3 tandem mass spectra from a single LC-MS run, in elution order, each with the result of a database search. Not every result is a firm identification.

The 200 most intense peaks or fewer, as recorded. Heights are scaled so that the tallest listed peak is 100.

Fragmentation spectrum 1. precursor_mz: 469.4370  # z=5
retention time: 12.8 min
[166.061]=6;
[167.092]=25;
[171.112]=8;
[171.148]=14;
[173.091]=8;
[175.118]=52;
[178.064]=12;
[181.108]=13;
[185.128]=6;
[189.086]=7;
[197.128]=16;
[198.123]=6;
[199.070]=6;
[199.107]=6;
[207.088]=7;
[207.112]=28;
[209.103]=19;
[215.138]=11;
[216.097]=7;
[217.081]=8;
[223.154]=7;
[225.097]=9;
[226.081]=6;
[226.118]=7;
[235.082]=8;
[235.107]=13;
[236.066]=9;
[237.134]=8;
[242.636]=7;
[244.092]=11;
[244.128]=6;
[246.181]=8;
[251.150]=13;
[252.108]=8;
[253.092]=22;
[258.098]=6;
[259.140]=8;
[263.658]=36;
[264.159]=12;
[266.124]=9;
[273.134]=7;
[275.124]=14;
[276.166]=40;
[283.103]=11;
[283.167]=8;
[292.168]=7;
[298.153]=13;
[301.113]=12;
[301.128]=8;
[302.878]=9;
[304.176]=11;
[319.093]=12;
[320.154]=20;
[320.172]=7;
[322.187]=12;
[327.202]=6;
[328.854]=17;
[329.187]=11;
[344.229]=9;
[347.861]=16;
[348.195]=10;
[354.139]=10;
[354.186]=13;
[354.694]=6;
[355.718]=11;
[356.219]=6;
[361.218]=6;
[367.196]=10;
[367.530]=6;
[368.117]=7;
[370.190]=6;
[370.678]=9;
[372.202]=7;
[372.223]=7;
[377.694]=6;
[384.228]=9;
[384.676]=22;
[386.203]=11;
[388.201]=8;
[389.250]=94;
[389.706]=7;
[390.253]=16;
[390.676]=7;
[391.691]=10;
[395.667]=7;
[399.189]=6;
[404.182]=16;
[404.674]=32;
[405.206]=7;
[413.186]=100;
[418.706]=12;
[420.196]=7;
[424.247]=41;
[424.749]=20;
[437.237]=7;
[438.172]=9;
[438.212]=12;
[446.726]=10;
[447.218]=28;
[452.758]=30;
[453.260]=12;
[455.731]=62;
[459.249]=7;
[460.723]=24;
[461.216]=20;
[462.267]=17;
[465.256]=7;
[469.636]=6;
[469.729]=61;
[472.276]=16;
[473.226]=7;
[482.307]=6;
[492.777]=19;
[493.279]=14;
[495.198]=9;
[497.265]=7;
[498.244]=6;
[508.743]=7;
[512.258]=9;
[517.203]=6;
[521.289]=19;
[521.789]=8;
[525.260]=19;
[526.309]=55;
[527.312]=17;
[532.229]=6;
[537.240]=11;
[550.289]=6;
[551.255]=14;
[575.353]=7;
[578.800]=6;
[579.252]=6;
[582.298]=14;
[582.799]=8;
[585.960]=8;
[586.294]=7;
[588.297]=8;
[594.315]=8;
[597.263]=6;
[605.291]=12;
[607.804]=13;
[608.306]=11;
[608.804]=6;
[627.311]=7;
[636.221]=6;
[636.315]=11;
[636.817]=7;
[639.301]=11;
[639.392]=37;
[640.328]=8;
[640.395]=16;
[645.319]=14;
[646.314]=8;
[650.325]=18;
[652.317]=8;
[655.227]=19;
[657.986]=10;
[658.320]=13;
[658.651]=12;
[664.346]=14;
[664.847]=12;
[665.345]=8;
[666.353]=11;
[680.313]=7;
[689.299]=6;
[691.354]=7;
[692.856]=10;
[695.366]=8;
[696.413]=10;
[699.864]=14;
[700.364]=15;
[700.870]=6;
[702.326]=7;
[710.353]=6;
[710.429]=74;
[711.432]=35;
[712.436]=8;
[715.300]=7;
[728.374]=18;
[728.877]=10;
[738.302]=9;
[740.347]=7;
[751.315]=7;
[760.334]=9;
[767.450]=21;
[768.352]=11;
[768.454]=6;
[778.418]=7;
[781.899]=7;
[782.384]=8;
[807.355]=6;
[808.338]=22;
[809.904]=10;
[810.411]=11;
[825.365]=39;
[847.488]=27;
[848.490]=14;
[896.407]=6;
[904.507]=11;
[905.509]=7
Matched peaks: y1 at 175.12, int SGV-H2O at 226.12, int SGV at 244.13, y2-NH3 at 259.14, y4++ at 263.66, y4++ iso1 at 264.16, y2 at 276.17, y7+++ at 283.17, int HAL at 322.19, y8+++ at 328.85, y8+++ iso1 at 329.19, int TDH at 354.14, y6++ at 355.72, y6++ iso1 at 356.22, y9+++ at 367.20, y9+++ iso1 at 367.53, int DDH at 368.12, y3-NH3 at 372.22, y3 at 389.25, y3 iso1 at 390.25, b7++ at 391.69, y7++ at 424.25, y7++ iso1 at 424.75, b8++ at 473.23, y8++ at 492.78, y8++ iso1 at 493.28, b9++ at 508.74, int TDHY at 517.20, y4 at 526.31, y4 iso1 at 527.31, y9++ at 550.29, y15+++ at 605.29, y10++ at 607.80, y10++ iso1 at 608.31, y10++ iso2 at 608.80, b6-H2O at 627.31, y5 at 639.39, y5 iso1 at 640.40, b6 at 645.32, y11++ at 664.35, y11++ iso1 at 664.85, y11++ iso2 at 665.35, b12++ at 680.31, y12-NH3++ at 691.35, y12++ at 699.86, y12++ iso1 at 700.36, y12++ iso2 at 700.87, y6 at 710.43, y6 iso1 at 711.43, y6 iso2 at 712.44, b7 at 782.38, y7 at 847.49, y7 iso1 at 848.49
Possible sequences:
* K[Carbamidomethyl]SGVTDHYALDDHHALHLTR, 65%
* anything else, 35%

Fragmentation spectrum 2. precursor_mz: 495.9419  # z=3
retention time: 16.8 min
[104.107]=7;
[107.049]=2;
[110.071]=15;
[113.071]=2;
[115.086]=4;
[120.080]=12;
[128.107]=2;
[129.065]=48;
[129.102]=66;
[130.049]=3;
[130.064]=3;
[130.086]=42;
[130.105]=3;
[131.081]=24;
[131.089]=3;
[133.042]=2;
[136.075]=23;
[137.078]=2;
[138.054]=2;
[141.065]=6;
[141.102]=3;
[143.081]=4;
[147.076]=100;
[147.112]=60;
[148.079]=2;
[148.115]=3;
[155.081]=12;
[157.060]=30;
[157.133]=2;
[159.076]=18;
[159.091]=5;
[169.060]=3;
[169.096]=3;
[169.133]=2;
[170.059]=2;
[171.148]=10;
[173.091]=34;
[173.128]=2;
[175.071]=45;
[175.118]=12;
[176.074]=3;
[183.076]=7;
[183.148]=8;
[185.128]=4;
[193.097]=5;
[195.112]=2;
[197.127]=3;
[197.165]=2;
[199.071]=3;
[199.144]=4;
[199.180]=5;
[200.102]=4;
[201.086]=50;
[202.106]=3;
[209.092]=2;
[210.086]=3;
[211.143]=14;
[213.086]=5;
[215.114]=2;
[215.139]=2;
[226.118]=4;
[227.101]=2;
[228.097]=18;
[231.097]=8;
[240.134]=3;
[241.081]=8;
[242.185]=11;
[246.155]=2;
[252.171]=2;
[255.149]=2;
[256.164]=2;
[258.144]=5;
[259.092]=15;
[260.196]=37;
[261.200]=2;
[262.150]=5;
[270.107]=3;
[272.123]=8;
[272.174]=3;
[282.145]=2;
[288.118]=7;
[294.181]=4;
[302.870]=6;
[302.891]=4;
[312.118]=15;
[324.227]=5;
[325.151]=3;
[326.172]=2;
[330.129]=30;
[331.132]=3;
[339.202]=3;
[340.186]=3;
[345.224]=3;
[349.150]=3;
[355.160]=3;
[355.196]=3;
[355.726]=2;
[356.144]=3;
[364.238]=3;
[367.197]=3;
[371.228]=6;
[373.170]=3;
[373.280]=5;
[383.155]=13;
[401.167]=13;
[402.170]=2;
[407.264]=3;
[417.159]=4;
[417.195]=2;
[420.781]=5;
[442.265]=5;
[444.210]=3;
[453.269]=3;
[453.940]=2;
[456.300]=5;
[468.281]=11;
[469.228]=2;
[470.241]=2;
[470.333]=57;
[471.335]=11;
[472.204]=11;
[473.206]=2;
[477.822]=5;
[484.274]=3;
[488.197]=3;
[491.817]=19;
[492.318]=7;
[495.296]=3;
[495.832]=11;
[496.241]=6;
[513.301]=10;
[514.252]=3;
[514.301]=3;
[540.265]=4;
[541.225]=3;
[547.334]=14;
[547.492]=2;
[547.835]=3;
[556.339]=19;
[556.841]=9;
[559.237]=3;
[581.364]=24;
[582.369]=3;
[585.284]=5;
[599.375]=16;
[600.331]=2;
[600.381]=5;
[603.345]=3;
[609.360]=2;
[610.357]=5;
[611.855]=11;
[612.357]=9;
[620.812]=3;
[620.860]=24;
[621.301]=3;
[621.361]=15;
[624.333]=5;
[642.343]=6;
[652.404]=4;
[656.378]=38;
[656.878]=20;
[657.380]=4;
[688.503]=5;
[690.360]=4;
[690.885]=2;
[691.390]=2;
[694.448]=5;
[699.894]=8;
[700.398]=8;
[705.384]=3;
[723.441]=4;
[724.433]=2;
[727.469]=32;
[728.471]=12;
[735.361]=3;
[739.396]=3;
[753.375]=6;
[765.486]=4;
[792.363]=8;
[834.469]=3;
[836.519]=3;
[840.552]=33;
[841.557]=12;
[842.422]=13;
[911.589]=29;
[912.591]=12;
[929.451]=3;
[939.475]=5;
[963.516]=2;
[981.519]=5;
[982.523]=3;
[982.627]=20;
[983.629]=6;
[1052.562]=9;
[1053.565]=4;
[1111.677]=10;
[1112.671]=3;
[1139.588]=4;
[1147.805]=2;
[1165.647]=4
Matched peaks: int AA-CO at 115.09, y1-H2O at 129.10, y1-NH3 at 130.09, int SA-CO at 131.08, y1-NH3 iso1 at 131.09, int SA-H2O at 141.07, int AA at 143.08, a2 at 147.08, y1 at 147.11, a2 iso1 at 148.08, y1 iso1 at 148.12, b2-H2O at 157.06, int AL-CO at 157.13, int SA at 159.08, int AE-CO at 173.09, b2 at 175.07, b2 iso1 at 176.07, int AE-H2O at 183.08, int PI-CO at 183.15, int AL at 185.13, int AE at 201.09, int EP-H2O at 209.09, int PI at 211.14, int EP at 227.10, b3-H2O at 228.10, int EE-CO at 231.10, int KE-H2O at 240.13, int EE-H2O at 241.08, y2-H2O at 242.19, int AAL at 256.16, int KE at 258.14, int EE at 259.09, y2 at 260.20, y2 iso1 at 261.20, int SAE-H2O at 270.11, int EAA at 272.12, int SAE at 288.12, int AEE-H2O at 312.12, int PII at 324.23, int AEE at 330.13, int AEE iso1 at 331.13, int EPI at 340.19, int KEP at 355.20, y6-NH3++ at 355.73, y6++ at 364.24, int LKE at 371.23, y3 at 373.28, int AEEA at 401.17, int AEEA iso1 at 402.17, int SAEE at 417.16, y7++ at 420.78, int ALKE at 442.27, int EPII at 453.27, y8++ at 456.30, int LKEP at 468.28, y4 at 470.33, y4 iso1 at 471.34, y9++ at 491.82, y9++ iso1 at 492.32, y10-H2O++ at 547.33, y10-H2O++ iso1 at 547.84, y10++ at 556.34, y10++ iso1 at 556.84, y5-H2O at 581.36, y5-H2O iso1 at 582.37, y5 at 599.38, y5 iso1 at 600.38, y11-H2O++ at 611.86, y11-H2O++ iso1 at 612.36, y11++ at 620.86, y11++ iso1 at 621.36, y12++ at 656.38, y12++ iso1 at 656.88, y12++ iso2 at 657.38, y13-H2O++ at 690.89, y13-H2O++ iso1 at 691.39, y13++ at 699.89, y13++ iso1 at 700.40, y6 at 727.47, y6 iso1 at 728.47, y7 at 840.55, y7 iso1 at 841.56, y8 at 911.59, y8 iso1 at 912.59, y9 at 982.63, y9 iso1 at 983.63, y10 at 1111.68, y10 iso1 at 1112.67
Possible sequences:
* SSAEEAALKEPIIK, 99%
Molecular formula: C65H112N16O23; Stretches of unproven order: none

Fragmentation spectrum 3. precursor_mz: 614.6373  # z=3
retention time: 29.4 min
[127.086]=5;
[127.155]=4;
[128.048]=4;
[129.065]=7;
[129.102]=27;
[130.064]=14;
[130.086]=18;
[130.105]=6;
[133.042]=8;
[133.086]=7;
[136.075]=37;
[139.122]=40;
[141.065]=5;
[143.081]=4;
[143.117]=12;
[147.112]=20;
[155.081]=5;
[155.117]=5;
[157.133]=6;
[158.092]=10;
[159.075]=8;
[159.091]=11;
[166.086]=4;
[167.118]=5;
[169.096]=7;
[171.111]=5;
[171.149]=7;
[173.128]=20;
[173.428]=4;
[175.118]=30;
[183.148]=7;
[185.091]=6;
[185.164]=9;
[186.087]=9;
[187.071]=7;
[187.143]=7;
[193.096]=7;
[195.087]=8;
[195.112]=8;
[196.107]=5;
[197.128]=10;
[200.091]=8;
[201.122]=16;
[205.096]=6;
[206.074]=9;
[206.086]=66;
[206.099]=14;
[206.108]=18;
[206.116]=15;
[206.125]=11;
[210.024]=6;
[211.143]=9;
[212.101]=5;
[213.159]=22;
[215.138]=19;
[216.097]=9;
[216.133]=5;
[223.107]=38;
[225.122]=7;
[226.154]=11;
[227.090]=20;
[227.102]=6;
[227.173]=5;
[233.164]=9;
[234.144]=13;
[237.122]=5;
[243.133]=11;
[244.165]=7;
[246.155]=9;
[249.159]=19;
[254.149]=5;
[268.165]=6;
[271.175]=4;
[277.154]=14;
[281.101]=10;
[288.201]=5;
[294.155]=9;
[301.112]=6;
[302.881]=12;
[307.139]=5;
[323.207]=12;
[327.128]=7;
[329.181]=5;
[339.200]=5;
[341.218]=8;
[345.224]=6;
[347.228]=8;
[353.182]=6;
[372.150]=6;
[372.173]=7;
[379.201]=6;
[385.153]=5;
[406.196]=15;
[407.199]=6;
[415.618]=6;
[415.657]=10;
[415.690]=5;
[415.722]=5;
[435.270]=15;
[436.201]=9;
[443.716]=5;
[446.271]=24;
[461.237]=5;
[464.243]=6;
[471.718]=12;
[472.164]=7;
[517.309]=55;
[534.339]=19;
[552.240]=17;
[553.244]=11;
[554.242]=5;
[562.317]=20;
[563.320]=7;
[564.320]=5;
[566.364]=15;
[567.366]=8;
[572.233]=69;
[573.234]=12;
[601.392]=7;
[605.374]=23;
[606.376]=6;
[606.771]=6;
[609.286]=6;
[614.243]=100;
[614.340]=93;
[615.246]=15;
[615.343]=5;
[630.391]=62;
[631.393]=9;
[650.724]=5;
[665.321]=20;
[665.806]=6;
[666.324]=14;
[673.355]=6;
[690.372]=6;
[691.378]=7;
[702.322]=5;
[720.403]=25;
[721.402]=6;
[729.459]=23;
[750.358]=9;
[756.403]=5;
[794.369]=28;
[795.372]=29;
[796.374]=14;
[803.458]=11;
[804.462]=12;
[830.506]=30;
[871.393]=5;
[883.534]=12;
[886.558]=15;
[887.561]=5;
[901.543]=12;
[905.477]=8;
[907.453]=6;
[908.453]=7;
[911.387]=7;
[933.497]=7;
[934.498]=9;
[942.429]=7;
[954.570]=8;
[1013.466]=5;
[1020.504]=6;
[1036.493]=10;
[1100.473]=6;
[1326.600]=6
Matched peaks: immonium C(cam) at 133.04, immonium Y at 136.08, y1-NH3 at 158.09, y1 at 175.12, a2 at 249.16, y2-NH3 at 271.18, b2 at 277.15, y2 at 288.20, b3 at 406.20, b3 iso1 at 407.20, y3 at 435.27, y4-NH3 at 517.31, y4 at 534.34, y5 at 605.37, y5 iso1 at 606.38, y6 at 720.40, y6 iso1 at 721.40, y8 at 905.48, y9 at 1020.50
Possible sequences:
* YLEIC[Carbamidomethyl]AADGQDAVFLR isolated at M+1, 99%
Molecular formula: C81H125N21O26S; Stretches of unproven order: Y1-L2, I4-A7, G9-Q10

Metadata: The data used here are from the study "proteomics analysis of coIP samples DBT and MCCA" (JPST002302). The sample comes from Mus musculus. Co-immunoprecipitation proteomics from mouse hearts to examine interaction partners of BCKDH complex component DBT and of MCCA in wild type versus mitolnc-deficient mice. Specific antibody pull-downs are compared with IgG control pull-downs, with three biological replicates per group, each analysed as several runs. Sample details: genotype: wild type; treatment: anti-MCCA antibody pull-down. The peptides result from digestion with trypsin. Fragment spectra were generated by HCD and measured on Q Exactive.